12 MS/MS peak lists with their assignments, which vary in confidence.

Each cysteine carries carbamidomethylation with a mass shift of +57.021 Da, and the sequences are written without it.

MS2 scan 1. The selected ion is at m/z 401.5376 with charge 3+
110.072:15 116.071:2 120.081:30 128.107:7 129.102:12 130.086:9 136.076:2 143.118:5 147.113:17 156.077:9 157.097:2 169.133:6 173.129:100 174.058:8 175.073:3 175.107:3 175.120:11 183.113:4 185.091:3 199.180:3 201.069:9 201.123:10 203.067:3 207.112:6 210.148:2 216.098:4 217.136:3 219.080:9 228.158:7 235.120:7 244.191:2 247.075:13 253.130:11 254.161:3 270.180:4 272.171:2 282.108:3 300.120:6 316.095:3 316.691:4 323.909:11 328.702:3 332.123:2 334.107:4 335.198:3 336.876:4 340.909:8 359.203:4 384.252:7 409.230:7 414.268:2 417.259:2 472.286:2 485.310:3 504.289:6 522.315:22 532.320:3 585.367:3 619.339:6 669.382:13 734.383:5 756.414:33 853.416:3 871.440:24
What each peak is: none made
Peptide call: no peptide assigned

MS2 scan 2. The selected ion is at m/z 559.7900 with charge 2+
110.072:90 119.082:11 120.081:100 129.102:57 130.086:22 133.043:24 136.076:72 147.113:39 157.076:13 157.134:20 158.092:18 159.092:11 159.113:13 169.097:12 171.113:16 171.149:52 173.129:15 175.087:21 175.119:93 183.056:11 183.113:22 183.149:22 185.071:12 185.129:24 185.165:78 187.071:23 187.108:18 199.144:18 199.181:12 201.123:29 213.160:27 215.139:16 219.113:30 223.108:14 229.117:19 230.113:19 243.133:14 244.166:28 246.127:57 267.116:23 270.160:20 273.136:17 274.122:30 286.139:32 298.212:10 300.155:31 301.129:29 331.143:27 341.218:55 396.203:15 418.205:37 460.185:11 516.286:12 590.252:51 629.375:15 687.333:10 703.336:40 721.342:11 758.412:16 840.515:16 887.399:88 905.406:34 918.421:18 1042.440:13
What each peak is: none made
Peptide call: not identified

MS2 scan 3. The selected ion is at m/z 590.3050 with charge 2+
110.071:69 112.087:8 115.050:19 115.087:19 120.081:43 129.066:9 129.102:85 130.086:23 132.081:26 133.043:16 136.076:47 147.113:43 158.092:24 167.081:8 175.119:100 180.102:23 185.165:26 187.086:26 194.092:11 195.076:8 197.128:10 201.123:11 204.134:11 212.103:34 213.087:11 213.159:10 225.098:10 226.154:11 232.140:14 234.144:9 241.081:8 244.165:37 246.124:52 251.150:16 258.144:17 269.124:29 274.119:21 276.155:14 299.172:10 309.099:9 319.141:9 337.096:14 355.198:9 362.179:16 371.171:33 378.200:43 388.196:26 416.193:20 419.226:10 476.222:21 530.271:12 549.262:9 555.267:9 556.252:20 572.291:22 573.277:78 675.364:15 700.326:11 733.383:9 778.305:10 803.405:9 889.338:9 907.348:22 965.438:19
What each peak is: none made
Peptide call: no reliable match

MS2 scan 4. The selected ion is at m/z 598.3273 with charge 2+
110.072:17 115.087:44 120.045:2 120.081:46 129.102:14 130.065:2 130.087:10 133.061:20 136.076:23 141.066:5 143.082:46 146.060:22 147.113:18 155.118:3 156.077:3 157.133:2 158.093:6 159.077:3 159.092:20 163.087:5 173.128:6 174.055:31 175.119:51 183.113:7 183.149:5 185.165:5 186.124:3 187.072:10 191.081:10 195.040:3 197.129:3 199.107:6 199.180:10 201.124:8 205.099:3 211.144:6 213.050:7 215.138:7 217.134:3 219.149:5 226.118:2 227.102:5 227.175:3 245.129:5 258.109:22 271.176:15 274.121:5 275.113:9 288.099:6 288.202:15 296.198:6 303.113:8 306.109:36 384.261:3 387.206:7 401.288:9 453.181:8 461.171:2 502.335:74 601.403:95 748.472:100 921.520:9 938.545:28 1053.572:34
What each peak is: none made
Peptide call: not identified

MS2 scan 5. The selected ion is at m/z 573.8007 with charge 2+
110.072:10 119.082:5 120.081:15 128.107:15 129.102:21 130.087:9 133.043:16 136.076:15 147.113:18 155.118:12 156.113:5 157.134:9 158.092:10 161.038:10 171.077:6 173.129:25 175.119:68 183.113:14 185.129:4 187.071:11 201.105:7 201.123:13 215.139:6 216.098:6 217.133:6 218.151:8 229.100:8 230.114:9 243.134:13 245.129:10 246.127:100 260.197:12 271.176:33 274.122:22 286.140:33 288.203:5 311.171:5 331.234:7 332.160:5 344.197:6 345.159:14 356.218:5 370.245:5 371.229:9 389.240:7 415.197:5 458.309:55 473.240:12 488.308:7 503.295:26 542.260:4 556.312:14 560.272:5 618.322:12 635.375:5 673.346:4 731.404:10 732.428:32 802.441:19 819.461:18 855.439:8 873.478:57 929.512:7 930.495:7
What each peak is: none made
Peptide call: no peptide assigned

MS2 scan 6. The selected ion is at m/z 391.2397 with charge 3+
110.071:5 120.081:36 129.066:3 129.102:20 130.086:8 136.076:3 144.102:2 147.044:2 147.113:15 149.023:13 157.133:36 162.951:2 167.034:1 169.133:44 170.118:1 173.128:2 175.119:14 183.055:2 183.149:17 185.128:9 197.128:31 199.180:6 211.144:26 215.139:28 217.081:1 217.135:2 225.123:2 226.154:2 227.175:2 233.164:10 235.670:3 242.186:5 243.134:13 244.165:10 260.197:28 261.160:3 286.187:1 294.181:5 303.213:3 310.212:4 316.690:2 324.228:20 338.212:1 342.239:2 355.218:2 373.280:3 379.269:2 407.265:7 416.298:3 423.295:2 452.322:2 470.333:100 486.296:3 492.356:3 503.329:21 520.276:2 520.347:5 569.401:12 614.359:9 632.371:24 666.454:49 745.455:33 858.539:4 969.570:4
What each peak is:
y1-H2O 129.102
y1-NH3 130.086
y1 147.113
a2 215.139
b2-H2O 225.123
y2-H2O 242.186
b2 243.134
y2 260.197
y5^2 316.690
y5-H2O 614.359
y5 632.371
y6 745.455
y7 858.539
Peptide call: EIAILRDTIK (prob. 95%)
Theoretical neutral mass: 1170.6972 Da
Mass error: +0.0 ppm
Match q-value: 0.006

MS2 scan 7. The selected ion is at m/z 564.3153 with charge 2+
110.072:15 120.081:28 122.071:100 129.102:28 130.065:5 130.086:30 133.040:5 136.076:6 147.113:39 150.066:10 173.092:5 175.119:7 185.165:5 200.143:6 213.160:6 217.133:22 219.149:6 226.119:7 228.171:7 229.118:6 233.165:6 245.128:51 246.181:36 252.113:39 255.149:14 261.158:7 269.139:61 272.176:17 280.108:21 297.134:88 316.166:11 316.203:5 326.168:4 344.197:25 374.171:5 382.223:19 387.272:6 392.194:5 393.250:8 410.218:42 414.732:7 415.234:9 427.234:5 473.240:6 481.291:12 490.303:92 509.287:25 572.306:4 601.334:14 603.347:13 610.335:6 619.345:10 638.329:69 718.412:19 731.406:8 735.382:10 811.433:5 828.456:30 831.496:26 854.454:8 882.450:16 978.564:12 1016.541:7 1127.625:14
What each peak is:
y1 175.119
a2 272.176
y3 387.272
y7^2 414.732
y5 603.347
y6 731.406
y7-NH3 811.433
y7 828.456
precursor 1127.625
Peptide call: WLPQTDVLR (prob. 80%)

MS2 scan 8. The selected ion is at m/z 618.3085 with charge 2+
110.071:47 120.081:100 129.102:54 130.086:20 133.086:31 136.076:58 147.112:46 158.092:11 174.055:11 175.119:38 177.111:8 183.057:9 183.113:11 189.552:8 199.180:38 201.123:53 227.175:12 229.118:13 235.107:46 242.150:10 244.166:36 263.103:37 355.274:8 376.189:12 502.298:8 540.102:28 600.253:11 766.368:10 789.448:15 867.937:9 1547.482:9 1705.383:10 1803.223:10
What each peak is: none made
Peptide call: not identified

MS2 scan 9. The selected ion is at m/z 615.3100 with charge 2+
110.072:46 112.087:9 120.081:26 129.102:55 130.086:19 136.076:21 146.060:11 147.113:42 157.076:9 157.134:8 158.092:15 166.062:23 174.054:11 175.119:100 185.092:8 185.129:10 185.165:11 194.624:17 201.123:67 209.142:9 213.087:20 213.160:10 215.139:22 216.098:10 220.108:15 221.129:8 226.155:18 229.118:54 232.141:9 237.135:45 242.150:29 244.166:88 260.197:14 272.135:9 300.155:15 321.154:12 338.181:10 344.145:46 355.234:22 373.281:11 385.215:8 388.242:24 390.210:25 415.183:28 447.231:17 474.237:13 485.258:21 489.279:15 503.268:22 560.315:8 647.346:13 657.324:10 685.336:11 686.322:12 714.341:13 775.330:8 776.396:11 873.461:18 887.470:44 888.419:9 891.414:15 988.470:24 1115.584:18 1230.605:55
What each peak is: none made
Peptide call: no peptide assigned

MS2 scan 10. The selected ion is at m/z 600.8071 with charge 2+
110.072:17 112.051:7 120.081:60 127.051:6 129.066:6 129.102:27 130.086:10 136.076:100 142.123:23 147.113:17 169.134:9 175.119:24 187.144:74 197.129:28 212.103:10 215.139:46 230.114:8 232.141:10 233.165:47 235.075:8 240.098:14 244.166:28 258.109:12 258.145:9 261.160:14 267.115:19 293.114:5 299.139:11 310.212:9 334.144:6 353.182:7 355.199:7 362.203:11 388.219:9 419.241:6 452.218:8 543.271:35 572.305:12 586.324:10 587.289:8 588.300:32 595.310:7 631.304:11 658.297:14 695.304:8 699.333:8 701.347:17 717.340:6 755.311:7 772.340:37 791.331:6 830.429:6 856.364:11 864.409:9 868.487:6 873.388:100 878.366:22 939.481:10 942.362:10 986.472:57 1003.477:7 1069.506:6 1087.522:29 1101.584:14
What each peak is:
y1-H2O 129.102
y1-NH3 130.086
y1 147.113
a2 230.114
b2-H2O 240.098
b2 258.109
y2-NH3 258.145
b3-H2O 353.182
y3 362.203
y5 588.300
b5-H2O 595.310
y6-H2O 699.333
y6 717.340
y7 830.429
Peptide call: QEIIEPESQK (prob. 90%)
Theoretical neutral mass: 1199.6034 Da
Mass error: -3.1 ppm
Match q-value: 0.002
Source protein: Uncharacterized protein LOC118280965 isoform X1 (LOC118280965, A0A9R0E107)
Residues: 1188-1197

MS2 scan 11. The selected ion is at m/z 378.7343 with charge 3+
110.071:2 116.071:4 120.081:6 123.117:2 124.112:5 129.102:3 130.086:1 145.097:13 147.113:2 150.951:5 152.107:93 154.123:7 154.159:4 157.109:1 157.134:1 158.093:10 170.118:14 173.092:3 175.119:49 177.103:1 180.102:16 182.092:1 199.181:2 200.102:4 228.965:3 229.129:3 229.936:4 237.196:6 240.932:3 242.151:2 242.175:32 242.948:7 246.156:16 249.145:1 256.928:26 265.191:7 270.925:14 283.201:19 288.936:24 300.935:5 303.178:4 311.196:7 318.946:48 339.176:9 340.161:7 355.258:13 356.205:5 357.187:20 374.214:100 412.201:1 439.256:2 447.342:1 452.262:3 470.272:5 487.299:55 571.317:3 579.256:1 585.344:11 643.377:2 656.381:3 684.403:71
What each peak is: none made
Peptide call: no peptide assigned

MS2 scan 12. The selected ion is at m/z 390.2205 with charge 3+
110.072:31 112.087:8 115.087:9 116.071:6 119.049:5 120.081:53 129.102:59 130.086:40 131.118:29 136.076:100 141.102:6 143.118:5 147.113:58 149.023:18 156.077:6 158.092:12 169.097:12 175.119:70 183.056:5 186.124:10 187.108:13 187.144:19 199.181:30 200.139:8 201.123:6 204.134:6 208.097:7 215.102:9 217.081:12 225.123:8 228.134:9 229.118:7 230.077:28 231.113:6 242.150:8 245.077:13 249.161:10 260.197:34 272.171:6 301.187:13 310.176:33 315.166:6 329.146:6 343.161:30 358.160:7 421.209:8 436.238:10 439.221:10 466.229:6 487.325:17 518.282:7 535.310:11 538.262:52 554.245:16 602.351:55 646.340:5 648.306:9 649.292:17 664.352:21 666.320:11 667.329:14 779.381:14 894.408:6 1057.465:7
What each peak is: none made
Peptide call: no confident match

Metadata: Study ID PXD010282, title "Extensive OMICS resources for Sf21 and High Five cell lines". The study's record names Spodoptera frugiperda and Trichoplusia ni. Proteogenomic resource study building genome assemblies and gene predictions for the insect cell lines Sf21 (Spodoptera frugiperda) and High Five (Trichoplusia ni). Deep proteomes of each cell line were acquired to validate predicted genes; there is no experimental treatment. Protease for the digest: trypsin. Fragment m/z values are singly charged equivalents where a charge could be assigned, and as recorded otherwise.